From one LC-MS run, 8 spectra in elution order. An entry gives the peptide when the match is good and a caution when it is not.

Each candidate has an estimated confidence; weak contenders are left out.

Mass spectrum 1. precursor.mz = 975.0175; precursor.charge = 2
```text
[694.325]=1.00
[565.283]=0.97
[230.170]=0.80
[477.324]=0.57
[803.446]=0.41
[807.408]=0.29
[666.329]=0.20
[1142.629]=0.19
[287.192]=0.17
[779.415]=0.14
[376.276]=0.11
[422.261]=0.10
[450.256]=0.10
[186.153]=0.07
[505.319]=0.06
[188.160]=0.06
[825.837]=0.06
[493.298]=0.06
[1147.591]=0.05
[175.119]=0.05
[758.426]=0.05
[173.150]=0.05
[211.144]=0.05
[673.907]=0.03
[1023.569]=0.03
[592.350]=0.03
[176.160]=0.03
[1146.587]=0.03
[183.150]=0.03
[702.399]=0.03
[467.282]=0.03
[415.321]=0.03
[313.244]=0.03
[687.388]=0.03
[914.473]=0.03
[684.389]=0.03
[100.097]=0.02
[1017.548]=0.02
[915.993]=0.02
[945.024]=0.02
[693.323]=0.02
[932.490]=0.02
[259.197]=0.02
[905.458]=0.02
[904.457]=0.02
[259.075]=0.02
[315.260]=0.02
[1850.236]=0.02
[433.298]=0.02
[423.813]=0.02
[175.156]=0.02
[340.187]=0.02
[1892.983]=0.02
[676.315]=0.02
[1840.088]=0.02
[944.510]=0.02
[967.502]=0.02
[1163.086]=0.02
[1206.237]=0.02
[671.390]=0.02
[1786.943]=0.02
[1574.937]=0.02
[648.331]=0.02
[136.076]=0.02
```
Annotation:
- 477.324: y(2) +K(+229.16)T
- 592.350: y(3) +D
- 803.446: y(5) +PN
- 932.490: y(6) +E
- 1142.629: y(8) +PL
- 287.192: b(1) +(+229.16)-G
- 450.256: b(2) +Y
- 565.283: b(3) +D
- 694.325: b(4) +E
- 807.408: b(5) +I
- 904.457: b(6) +P
- 1017.548: b(7) +L
- 1146.587: b(8) +E
- 914.473: y(6)-H2O
- 676.315: b(4)-H2O
- 259.197: a(1)
- 422.261: a(2)
- 666.329: a(4)
- 779.415: a(5)
- 183.150: int(IP-CO)
- 211.144: int(IP)
- 340.187: int(EIP)
- 684.389: int(PNDK(+229.16))
- 136.076: Imm-Y
- 230.170: intact tag
- 905.458: b(6) M+1
Top candidate: (+229.16)-GYDEIPLEPNDK(+229.16)T, probability 99%
Molecular formula: C81[13C]8H139N17[15N]2O29; Theoretical neutral mass: 1948.0195 Da; Source protein: Titin (Ttn, A2ASS6); Termini: one end was not made by the enzyme

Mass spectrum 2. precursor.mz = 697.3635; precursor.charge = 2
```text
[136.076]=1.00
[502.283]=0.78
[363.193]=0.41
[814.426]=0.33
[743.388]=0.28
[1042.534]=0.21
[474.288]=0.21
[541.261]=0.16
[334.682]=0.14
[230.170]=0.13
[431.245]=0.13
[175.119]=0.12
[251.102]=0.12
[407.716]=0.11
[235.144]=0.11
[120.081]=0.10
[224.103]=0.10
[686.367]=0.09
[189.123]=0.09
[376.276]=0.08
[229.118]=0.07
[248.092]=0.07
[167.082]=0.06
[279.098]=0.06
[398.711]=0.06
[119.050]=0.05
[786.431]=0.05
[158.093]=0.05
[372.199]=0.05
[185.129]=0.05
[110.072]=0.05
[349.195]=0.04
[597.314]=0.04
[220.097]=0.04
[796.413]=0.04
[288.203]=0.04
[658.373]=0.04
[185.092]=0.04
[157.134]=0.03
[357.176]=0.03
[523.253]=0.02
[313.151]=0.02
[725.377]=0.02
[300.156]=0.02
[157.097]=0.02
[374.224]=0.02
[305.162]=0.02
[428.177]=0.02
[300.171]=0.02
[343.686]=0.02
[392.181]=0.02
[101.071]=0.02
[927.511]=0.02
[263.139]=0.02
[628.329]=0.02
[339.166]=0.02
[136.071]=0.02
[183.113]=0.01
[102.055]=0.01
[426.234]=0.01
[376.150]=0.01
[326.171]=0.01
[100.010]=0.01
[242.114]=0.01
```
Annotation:
- 189.123: y(2) +VA
- 374.224: b(2) +(+229.16)-GS
- 431.245: b(3) +G
- 502.283: b(4) +A
- 686.367: b(6) +PS
- 743.388: b(7) +G
- 814.426: b(8) +A
- 927.511: b(9) +L
- 1042.534: b(10) +D
- 725.377: b(7)-H2O
- 796.413: b(8)-H2O
- 474.288: a(4)
- 658.373: a(6)
- 786.431: a(8)
- 157.097: int(PS-CO)
- 157.134: int(AL-CO)
- 167.082: int(PS-H2O)
- 185.092: int(PS)
- 185.129: int(AL)
- 224.103: int(PSG-H2O)
- 229.118: int(LD)
- 235.144: int(YV-CO)
- 242.114: int(PSG)
- 251.102: int(DY-CO)
- 263.139: int(YV)
- 279.098: int(DY)
- 300.156: int(ALD)
- 313.151: int(SGAP)
- 357.176: int(GALD)
- 392.181: int(LDY)
- 426.234: int(PSGAL)
- 541.261: int(PSGALD)
- 136.076: Imm-Y
- 230.170: intact tag
Top candidate: (+229.16)-GSGAPSGALDYVA, probability 99%
Molecular formula: C58[13C]4H97N14[15N]O21; Theoretical neutral mass: 1392.7088 Da; Source protein: Alpha-actinin-3 (Actn3, O88990); Termini: one end was not made by the enzyme

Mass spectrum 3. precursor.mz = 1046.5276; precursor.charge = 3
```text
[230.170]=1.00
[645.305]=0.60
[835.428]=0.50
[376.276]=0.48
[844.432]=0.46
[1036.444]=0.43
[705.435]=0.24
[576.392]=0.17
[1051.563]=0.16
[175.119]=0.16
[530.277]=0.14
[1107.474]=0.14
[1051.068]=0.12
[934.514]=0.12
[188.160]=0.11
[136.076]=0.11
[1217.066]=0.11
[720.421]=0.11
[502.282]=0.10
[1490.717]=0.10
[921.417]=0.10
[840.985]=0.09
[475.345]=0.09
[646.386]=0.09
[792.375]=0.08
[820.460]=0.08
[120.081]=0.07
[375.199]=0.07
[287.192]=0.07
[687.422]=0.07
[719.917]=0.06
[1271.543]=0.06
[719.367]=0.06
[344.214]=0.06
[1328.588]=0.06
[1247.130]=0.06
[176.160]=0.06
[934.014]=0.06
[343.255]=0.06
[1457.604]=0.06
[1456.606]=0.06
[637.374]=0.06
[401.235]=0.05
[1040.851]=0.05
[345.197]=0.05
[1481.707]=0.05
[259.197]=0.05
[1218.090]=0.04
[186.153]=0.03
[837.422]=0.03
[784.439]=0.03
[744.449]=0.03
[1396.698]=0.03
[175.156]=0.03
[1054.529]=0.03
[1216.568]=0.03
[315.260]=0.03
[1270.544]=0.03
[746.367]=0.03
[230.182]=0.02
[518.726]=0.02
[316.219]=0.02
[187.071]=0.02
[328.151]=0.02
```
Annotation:
- 376.276: y(1) +K(+229.16)
- 475.345: y(2) +V
- 576.392: y(3) +T
- 705.435: y(4) +E
- 820.460: y(5) +D
- 934.514: y(6) +N
- 646.386: y(7)++ +K(+229.16)
- 719.917: y(8)++ +F
- 784.439: y(9)++ +E
- 840.985: y(10)++ +L
- 934.014: y(12)++ +GE
- 1051.068: y(14)++ +AY
- 287.192: b(1) +(+229.16)-G
- 344.214: b(2) +G
- 401.235: b(3) +G
- 530.277: b(4) +E
- 645.305: b(5) +D
- 792.375: b(6) +F
- 921.417: b(7) +E
- 1036.444: b(8) +D
- 1107.474: b(9) +A
- 1270.544: b(10) +Y
- 1456.606: b(12) +GE
- 1216.568: b(18)++
- 687.422: y(4)-H2O
- 637.374: y(7)-H2O++
- 259.197: a(1)
- 316.219: a(2)
- 502.282: a(4)
- 187.071: int(GE)
- 120.081: Imm-F
- 136.076: Imm-Y
- 230.170: intact tag
- 720.421: y(8)++ M+1
- 1051.563: y(14)++ M+1
- 1217.066: b(18)++ M+1
- 1271.543: b(10) M+1
- 1457.604: b(12) M+1
Top candidate: (+229.16)-GGGEDFEDAYGELEFK(+229.16)NDETVK(+229.16) isolated at M+1, probability 99%
Molecular formula: C130[13C]12H213N28[15N]3O48; Theoretical neutral mass: 3135.5493 Da; Source protein: Sodium/calcium exchanger 3 (Slc8a3, S4R2P9)

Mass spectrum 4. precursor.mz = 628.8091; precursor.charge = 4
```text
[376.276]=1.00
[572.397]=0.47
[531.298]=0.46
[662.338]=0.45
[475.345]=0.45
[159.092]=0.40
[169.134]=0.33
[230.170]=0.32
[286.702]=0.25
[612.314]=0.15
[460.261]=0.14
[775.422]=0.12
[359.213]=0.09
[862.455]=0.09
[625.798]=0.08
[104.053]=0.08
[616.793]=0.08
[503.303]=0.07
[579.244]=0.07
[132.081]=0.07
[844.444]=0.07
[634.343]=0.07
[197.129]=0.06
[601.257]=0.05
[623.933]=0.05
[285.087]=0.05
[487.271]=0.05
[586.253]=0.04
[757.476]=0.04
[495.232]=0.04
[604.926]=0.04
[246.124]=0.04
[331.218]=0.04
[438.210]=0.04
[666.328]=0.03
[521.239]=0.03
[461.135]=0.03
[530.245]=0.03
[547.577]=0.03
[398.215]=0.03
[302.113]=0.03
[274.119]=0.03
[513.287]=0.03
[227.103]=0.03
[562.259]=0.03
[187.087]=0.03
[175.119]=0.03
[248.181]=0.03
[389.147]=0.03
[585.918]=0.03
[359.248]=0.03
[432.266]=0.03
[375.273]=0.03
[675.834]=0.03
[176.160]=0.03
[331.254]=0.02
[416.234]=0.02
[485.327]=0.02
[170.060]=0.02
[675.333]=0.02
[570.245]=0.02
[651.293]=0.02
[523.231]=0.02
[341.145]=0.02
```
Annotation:
- 376.276: y(1) +K(+229.16)
- 475.345: y(2) +V
- 572.397: y(3) +P
- 286.702: y(3)++
- 757.476: y(6) +GGA
- 625.798: y(10)++
- 675.333: y(11)++ +V
- 359.213: b(1) +(+229.16)-E
- 460.261: b(2) +T
- 531.298: b(3) +A
- 662.338: b(4) +M
- 775.422: b(5) +L
- 862.455: b(6) +S
- 359.248: y(1)-NH3
- 616.793: y(10)-H2O++
- 666.328: y(11)-H2O++
- 513.287: b(3)-H2O
- 844.444: b(6)-H2O
- 331.218: a(1)
- 432.266: a(2)
- 503.303: a(3)
- 634.343: a(4)
- 169.134: int(VP-CO)
- 197.129: int(VP)
- 227.103: int(PE)
- 246.124: int(SW-CO)
- 274.119: int(SW)
- 302.113: int(WD)
- 341.145: int(PEN)
- 389.147: int(SWD)
- 104.053: Imm-M
- 159.092: Imm-W
- 230.170: intact tag
- 675.834: y(11)++ M+1
Top candidate: (+229.16)-ETAMLSWDVPENDGGAPVK(+229.16) + a calcium ion in place of two protons (+37.947 Da) (site open), probability 90%
Source protein: Titin (Ttn, A2ASS6)

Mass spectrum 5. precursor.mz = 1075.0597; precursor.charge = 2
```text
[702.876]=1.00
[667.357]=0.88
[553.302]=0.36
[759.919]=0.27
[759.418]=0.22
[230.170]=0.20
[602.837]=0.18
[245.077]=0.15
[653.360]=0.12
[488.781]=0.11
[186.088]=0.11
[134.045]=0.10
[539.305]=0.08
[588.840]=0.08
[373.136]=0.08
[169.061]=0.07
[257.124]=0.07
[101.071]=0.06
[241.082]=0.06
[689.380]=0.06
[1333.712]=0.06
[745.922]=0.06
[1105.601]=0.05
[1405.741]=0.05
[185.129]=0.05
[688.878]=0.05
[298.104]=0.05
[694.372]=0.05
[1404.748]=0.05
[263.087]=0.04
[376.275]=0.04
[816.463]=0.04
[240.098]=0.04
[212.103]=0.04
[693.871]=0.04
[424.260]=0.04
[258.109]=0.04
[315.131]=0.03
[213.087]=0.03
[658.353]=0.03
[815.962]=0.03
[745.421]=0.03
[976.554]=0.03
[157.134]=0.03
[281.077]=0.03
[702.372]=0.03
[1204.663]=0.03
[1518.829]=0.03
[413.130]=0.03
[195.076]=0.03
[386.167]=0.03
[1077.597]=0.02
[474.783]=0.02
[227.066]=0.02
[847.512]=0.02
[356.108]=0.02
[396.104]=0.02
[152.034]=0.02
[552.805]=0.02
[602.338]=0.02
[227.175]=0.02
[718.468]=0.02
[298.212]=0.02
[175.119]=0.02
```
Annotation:
- 134.045: y(1) +D
- 263.087: y(2) +E
- 718.468: b(2) +(+229.16)-MK(+229.16)
- 847.512: b(3) +E
- 976.554: b(4) +E
- 1105.601: b(5) +E
- 1204.663: b(6) +V
- 1333.712: b(7) +E
- 667.357: b(7)++
- 1404.748: b(8) +A
- 702.876: b(8)++
- 759.418: b(9)++ +L
- 815.962: b(10)++ +L
- 245.077: y(2)-H2O
- 373.136: y(3)-H2O
- 658.353: b(7)-H2O++
- 693.871: b(8)-H2O++
- 1077.597: a(5)
- 157.134: int(AL-CO)
- 185.129: int(AL)
- 186.088: int(GQ)
- 227.175: int(LL)
- 240.098: int(QE-H2O)
- 257.124: int(AGQ)
- 258.109: int(QE)
- 298.212: int(ALL)
- 315.131: int(GQE)
- 386.167: int(AGQE)
- 101.071: Imm-Q
- 230.170: intact tag
- 694.372: b(8)-H2O++ M+1
- 759.919: b(9)++ M+1
- 816.463: b(10)++ M+1
- 1405.741: b(8) M+1
Top candidate: (+229.16)-MK(+229.16)EEEVEALLAGQED, probability 99%
Molecular formula: C86[13C]8H155N19[15N]2O33S; Theoretical neutral mass: 2148.1026 Da; Source protein: Myosin light chain 1/3, skeletal muscle isoform (Myl1, P05977); Termini: one end was not made by the enzyme

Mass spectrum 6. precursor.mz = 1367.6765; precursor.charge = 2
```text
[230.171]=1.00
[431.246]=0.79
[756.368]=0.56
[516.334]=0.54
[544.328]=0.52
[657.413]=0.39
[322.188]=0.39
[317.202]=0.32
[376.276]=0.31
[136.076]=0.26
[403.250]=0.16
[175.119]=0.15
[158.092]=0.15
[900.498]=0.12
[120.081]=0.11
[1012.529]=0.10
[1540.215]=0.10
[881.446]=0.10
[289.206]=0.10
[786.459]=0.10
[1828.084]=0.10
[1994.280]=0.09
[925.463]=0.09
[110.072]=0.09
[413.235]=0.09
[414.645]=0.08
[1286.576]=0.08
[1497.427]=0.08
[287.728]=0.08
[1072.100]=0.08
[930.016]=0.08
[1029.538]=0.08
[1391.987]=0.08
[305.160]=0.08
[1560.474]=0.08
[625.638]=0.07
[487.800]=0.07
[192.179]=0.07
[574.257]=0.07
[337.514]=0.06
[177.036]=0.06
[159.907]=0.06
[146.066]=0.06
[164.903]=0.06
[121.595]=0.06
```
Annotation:
- 175.119: y(1) +R
- 322.188: y(2) +F
- 756.368: y(6)
- 317.202: b(1) +(+229.16)-S
- 431.246: b(2) +N
- 544.328: b(3) +I
- 657.413: b(4) +L
- 786.459: b(5) +E
- 900.498: b(6) +N
- 1029.538: b(7) +E
- 158.092: y(1)-NH3
- 305.160: y(2)-NH3
- 413.235: b(2)-H2O
- 289.206: a(1)
- 403.250: a(2)
- 516.334: a(3)
- 120.081: Imm-F
- 136.076: Imm-Y
- 230.171: intact tag
Top candidate: (+229.16)-SNILENEFTVSGLTEDAAYEFR, probability 90%
Molecular formula: C118[13C]4H185N28[15N]O42; Theoretical neutral mass: 2733.3336 Da; Source protein: Titin (Ttn, A2ASS6); Termini: one end was not made by the enzyme

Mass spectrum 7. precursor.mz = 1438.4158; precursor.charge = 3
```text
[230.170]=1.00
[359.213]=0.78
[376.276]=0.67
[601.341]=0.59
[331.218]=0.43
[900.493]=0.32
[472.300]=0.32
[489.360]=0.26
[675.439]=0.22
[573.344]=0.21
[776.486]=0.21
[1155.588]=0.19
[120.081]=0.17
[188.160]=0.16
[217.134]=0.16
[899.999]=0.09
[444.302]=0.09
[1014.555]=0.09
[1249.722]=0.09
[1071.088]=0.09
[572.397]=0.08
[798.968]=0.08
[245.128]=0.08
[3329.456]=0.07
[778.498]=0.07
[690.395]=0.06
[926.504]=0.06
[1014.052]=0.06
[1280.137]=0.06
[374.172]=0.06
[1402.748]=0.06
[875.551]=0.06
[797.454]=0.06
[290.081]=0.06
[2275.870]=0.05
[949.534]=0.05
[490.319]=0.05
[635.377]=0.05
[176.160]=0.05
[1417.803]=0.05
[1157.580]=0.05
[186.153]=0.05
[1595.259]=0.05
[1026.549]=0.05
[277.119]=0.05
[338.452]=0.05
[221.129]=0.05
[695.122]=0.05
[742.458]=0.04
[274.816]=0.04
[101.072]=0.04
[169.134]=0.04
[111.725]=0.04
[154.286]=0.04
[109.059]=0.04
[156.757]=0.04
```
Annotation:
- 376.276: y(1) +K(+229.16)
- 489.360: y(2) +L
- 675.439: y(3) +W
- 776.486: y(4) +T
- 875.551: y(5) +V
- 359.213: b(1) +(+229.16)-E
- 472.300: b(2) +L
- 601.341: b(3) +E
- 797.454: b(5) +PV
- 926.504: b(6) +E
- 798.968: b(10)++
- 899.999: b(12)++ +SD
- 949.534: b(13)++ +V
- 1014.052: b(14)++ +E
- 331.218: a(1)
- 444.302: a(2)
- 573.344: a(3)
- 217.134: int(PF-CO)
- 245.128: int(PF)
- 277.119: int(FE)
- 290.081: int(EC(+57.02))
- 374.172: int(PFE)
- 120.081: Imm-F
- 230.170: intact tag
- 900.493: b(12)++ M+1
- 1014.555: b(14)++ M+1
Top candidate: (+229.16)-ELEPVEVVK(+229.16)DSDVELEC(+57.02)EVM(+15.99)GTTPFEVTWLK(+229.16) isolated at M+2, probability 70%; (+229.16)-ELEPVEVVK(+229.16)DSDVELEC(+57.02)EVMGTTP(+15.99)FEVTWLK(+229.16) isolated at M+2, probability 15%
Same sequence; the site is what is uncertain.
Source protein: Titin (Ttn, A2ASS6)

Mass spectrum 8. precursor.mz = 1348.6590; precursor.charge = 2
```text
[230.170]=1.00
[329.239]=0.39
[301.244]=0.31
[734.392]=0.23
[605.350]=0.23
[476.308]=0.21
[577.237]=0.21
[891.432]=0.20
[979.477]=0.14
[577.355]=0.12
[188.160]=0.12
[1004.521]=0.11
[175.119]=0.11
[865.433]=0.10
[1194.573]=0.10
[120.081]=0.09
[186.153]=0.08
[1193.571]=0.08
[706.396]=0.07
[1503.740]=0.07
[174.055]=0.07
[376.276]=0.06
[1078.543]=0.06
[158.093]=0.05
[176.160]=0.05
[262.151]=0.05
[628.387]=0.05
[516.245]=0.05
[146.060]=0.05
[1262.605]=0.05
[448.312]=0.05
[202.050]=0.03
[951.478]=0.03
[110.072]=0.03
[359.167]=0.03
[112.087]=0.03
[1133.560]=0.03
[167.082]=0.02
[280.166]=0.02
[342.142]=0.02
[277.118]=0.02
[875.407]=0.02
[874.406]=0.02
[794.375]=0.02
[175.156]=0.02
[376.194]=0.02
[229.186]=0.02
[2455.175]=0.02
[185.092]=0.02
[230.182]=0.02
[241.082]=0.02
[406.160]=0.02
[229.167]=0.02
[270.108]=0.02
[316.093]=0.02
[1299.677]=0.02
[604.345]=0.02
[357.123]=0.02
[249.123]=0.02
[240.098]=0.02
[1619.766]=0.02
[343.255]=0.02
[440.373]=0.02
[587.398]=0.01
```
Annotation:
- 175.119: y(1) +R
- 262.151: y(2) +S
- 376.194: y(3) +N
- 794.375: y(6) +SLW(+31.99)
- 891.432: y(7) +P
- 1004.521: y(8) +L
- 1133.560: y(9) +E
- 1262.605: y(10) +E
- 1503.740: y(12) +LQ
- 329.239: b(1) +(+229.16)-V
- 476.308: b(2) +F
- 605.350: b(3) +E
- 734.392: b(4) +E
- 865.433: b(5) +M
- 979.477: b(6) +N
- 1078.543: b(7) +V
- 1193.571: b(8) +D
- 158.093: y(1)-NH3
- 359.167: y(3)-NH3
- 577.237: y(4)-NH3
- 874.406: y(7)-NH3
- 301.244: a(1)
- 448.312: a(2)
- 577.355: a(3)
- 706.396: a(4)
- 951.478: a(6)
- 167.082: int(PS-H2O)
- 185.092: int(PS)
- 249.123: int(FE-CO)
- 277.118: int(FE)
- 406.160: int(FEE)
- 516.245: int(PSLW(+31.99))
- 112.087: Imm-R-NH3
- 120.081: Imm-F
- 230.170: intact tag
- 875.407: y(7)-NH3 M+1
- 1194.573: b(8) M+1
Top candidate: (+229.16)-VFEEMNVDLQEELPSLW(+31.99)NSR, probability 90%
Molecular formula: C115[13C]4H183N28[15N]O40S; Theoretical neutral mass: 2695.3002 Da; Source protein: Myc box-dependent-interacting protein 1 (Bin1, O08539)

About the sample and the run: Sample origin: Mus musculus. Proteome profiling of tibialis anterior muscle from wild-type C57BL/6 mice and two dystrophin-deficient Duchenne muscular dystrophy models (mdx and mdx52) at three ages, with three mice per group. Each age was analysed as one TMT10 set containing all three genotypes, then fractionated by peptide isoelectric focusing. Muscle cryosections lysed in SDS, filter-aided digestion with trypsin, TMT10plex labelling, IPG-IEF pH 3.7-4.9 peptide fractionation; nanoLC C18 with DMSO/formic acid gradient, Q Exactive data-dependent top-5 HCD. Sample conditions: strain: C57BL/6 background; material: tibialis anterior muscle; health: mixed: healthy and Duchenne muscular dystrophy models; time: 80 weeks of age; multiplexed genotypes: wild type, mdx, mdx52 (3 mice each); fraction: IEF fraction 12. Protease: trypsin. Fragmentation: HCD; instrument: Q Exactive.